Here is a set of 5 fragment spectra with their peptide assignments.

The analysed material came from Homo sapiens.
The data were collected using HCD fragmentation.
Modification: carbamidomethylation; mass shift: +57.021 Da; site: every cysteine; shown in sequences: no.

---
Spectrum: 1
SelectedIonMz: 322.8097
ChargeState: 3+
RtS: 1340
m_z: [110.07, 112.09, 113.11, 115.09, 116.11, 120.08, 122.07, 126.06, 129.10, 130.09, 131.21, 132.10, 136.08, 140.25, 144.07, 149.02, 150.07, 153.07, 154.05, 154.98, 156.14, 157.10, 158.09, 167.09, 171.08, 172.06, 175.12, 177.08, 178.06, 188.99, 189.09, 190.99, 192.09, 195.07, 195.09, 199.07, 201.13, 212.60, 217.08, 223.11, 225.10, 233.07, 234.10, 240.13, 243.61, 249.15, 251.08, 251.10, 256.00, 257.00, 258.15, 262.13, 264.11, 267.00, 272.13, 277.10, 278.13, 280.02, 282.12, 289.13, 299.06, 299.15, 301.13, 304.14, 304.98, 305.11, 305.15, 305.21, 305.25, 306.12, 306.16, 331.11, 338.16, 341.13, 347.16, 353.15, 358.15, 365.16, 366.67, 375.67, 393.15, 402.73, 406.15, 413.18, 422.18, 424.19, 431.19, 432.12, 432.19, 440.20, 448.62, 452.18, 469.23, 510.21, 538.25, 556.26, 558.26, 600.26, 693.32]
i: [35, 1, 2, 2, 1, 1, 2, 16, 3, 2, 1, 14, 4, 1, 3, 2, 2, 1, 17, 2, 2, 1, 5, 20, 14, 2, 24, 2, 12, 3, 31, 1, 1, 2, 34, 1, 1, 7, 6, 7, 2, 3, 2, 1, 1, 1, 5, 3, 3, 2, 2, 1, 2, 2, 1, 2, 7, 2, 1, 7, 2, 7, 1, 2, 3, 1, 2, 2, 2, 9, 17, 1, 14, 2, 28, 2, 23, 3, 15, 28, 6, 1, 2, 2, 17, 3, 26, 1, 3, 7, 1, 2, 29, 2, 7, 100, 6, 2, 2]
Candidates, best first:
1. SEGHSYMR, near certain
Formula: C39H59N13O14S
Marked peaks: {"imm(H)": 110.07, "imm(R-NH3)": 112.09, "imm(Y)": 136.08, "y1-NH3": 158.09, "GH-CO internal": 167.09, "y1": 175.12, "a2": 189.09, "GH internal": 195.09, "b2-H2O": 199.07, "b2": 217.08, "SY-CO internal": 223.11, "HS internal": 225.10, "SY internal": 251.10, "GHS-H2O internal": 264.11, "GHS internal": 282.12, "y2-NH3": 289.13, "y2": 306.16, "y5-H2O^2+": 338.16, "y5^2+": 347.16, "y6-H2O^2+": 366.67, "y6^2+": 375.67, "b4-H2O": 393.15, "y7-H2O^2+": 431.19, "y7^2+": 440.20, "y3": 469.23, "y4-H2O": 538.25, "y4": 556.26, "y5": 693.32}

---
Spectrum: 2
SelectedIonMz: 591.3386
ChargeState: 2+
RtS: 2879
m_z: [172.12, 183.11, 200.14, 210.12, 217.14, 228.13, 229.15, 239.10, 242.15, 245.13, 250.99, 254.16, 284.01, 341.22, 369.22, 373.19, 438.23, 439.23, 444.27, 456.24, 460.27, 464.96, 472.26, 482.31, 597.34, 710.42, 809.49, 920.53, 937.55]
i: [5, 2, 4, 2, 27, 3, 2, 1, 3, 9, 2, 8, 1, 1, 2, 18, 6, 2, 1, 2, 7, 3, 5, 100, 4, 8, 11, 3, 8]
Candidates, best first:
1. MIQVLDPRPL, near certain
Formula: C53H92N14O14S
Marked peaks: {"QV-CO internal": 200.14, "a2": 217.14, "QV internal": 228.13, "y2": 229.15, "IQ internal": 242.15, "b2": 245.13, "PR internal": 254.16, "IQV internal": 341.22, "b3": 373.19, "a4": 444.27, "QVLD internal": 456.24, "y8-H2O^2+": 460.27, "b4": 472.26, "y4": 482.31, "y5": 597.34, "y6": 710.42, "y7": 809.49, "y8-NH3": 920.53, "y8": 937.55}

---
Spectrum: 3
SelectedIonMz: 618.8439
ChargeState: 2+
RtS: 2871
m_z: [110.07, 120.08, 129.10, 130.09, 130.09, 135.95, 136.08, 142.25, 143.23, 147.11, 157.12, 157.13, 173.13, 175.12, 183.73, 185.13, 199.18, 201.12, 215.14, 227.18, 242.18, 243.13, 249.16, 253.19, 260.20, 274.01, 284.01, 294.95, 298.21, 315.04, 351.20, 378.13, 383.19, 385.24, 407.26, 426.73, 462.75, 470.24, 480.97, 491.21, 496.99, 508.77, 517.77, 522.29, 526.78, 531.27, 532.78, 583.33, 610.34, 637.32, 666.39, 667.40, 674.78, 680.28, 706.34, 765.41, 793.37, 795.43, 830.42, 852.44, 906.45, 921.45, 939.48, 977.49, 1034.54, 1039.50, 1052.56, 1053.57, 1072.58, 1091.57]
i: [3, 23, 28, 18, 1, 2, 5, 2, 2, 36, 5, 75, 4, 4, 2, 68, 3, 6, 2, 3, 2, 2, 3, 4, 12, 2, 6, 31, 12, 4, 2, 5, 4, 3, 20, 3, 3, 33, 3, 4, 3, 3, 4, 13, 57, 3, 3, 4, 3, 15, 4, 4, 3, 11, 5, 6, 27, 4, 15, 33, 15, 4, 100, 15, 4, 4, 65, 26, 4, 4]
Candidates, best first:
1. ALLSSKDDFIK, near certain
Formula: C56H93N13O18
Marked peaks: {"imm(F)": 120.08, "y1-H2O": 129.10, "y1-NH3": 130.09, "y1": 147.11, "a2": 157.13, "LS-CO internal": 173.13, "b2": 185.13, "LS internal": 201.12, "y2-H2O": 242.18, "y2": 260.20, "b3": 298.21, "DDF internal": 378.13, "b4": 385.24, "y3": 407.26, "y7^2+": 426.73, "y8^2+": 470.24, "DDFI internal": 491.21, "y9-H2O^2+": 517.77, "y4": 522.29, "y9^2+": 526.78, "y10^2+": 583.33, "y5": 637.32, "y6": 765.41, "b8": 830.42, "y7": 852.44, "y8-H2O": 921.45, "y8": 939.48, "b9": 977.49, "y9-H2O": 1034.54, "y9": 1052.56}

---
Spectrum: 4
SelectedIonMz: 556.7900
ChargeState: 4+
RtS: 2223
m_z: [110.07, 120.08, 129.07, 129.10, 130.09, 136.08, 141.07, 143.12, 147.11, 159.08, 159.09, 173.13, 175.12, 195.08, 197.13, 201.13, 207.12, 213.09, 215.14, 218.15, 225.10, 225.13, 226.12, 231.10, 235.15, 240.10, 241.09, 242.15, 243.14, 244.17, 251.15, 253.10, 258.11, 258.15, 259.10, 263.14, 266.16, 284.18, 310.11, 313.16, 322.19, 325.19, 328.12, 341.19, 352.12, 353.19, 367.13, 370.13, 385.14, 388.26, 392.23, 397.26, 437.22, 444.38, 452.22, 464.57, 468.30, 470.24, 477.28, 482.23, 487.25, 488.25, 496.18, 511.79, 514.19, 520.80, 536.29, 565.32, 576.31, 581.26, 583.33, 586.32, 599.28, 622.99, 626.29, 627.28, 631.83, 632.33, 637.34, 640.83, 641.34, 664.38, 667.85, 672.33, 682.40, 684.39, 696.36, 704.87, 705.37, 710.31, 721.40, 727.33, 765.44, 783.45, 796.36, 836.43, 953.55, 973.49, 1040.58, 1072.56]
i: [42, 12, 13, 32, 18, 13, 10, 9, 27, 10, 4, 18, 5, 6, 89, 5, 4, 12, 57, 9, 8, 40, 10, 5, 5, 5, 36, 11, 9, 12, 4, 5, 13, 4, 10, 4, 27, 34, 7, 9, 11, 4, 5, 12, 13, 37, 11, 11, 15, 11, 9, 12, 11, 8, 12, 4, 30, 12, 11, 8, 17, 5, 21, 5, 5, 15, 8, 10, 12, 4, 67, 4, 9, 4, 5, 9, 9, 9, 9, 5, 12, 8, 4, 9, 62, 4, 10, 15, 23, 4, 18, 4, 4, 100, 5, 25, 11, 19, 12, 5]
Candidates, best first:
1. DGARRELQEESGLTVDALHK, very likely
Formula: C92H154N30O34
Marked peaks: {"imm(H)": 110.07, "y1-H2O": 129.10, "y1-NH3": 130.09, "y1": 147.11, "SGL internal": 258.15, "y2-H2O": 266.16, "y2": 284.18, "ALH internal": 322.19, "y7^2+": 392.23, "y3": 397.26, "DALH internal": 437.22, "y4": 468.30, "y9^2+": 477.28, "y10-H2O^2+": 511.79, "y10^2+": 520.80, "y5-H2O": 565.32, "y11-H2O^2+": 576.31, "y5": 583.33, "y12-H2O^2+": 640.83, "y12-NH3^2+": 641.34, "y6-H2O": 664.38, "y6": 682.40, "y13-H2O^2+": 704.87, "y13-H2O^2+ isotope": 705.37, "y7-H2O": 765.44, "y7": 783.45, "y9": 953.55, "y10": 1040.58}

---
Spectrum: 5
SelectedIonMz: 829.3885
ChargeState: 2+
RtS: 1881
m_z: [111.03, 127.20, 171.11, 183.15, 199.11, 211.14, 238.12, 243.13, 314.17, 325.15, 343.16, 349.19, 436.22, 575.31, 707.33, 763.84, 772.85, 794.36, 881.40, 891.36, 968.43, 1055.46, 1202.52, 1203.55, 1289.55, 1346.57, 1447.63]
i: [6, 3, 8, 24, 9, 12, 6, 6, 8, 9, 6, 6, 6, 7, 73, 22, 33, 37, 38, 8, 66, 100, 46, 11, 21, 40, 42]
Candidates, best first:
1. LPTGSFSSSSPSSSSSR, near certain
Formula: C67H108N20O29
Marked peaks: {"PT-CO internal": 171.11, "a2": 183.15, "PT internal": 199.11, "b2": 211.14, "PTGS internal": 343.16, "y3": 349.19, "y7": 707.33, "y16-H2O^2+": 763.84, "y16^2+": 772.85, "y8": 794.36, "y9": 881.40, "y10": 968.43, "y11": 1055.46, "y12": 1202.52, "y13": 1289.55, "y14": 1346.57, "y15": 1447.63}